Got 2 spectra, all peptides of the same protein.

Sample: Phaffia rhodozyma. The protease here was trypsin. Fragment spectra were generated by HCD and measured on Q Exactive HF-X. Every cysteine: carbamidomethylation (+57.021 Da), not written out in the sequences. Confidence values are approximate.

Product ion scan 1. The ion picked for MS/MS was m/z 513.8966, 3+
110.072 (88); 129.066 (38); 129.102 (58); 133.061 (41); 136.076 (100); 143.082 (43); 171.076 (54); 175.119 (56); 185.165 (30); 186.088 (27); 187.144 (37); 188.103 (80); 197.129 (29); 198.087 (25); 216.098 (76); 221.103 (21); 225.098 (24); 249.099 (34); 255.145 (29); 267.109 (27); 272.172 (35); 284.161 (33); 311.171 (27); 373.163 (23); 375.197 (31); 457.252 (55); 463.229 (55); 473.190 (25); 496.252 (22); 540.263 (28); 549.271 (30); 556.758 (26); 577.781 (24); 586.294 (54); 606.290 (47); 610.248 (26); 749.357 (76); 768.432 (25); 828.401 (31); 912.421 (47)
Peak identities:
y1 +R: 175.119
y2 +P: 272.172
y4 +GQ: 457.252
y5 +E: 586.294
y6 +Y: 749.357
y7 +Y: 912.421
b2 +EH: 267.109
y2-NH3: 255.145
b2-H2O: 249.099
b4-H2O: 473.190
b5-H2O: 610.248
Imm-H: 110.072
Imm-Y: 136.076
Sequence: EHSHHYYEGQPR
How sure: firm, 99%

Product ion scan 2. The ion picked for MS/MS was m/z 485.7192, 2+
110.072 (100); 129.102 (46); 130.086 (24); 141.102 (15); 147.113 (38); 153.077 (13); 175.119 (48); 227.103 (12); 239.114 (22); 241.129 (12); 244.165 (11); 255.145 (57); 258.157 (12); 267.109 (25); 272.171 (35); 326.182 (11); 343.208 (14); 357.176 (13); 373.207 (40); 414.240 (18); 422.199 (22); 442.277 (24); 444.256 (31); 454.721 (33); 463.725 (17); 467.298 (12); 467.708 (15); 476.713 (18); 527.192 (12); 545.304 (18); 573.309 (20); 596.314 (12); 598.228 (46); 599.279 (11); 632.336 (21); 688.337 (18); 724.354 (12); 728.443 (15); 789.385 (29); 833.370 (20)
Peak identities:
y1 +K: 147.113
y3 +PE: 373.207
y7: 833.370
b2 +HE: 267.109
b4 +EM: 527.192
b5 +A: 598.228
y1-H2O: 129.102
y1-NH3: 130.086
a2: 239.114
precursor-H2O++: 476.713
Imm-H: 110.072
Sequence: HEEMAPEK
How sure: firm, 99%

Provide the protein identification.
Allergen (A0A0F7SFI8).

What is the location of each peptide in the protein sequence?
HEEMAPEK (85-92), EHSHHYYEGQPR (195-206).

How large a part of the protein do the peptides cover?
8% (20 of 236 residues).